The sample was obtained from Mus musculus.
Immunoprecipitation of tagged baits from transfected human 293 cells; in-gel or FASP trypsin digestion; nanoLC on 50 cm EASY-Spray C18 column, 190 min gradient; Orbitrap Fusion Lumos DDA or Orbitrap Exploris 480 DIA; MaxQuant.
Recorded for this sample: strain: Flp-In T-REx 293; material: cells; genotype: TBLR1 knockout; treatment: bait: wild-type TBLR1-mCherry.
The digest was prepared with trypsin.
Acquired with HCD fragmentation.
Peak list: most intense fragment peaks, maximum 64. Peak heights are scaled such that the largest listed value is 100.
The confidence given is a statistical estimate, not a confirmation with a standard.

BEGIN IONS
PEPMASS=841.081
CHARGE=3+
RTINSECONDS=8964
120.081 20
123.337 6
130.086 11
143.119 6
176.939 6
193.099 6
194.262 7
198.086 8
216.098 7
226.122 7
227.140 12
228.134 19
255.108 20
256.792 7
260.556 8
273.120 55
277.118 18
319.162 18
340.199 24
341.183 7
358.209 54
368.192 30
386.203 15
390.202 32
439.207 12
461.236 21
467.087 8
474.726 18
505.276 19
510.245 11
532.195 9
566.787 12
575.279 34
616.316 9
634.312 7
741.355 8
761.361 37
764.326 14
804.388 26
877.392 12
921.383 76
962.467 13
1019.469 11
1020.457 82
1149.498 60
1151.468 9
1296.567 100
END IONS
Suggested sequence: no peptide assigned
Measured neutral mass: 2520.221 Da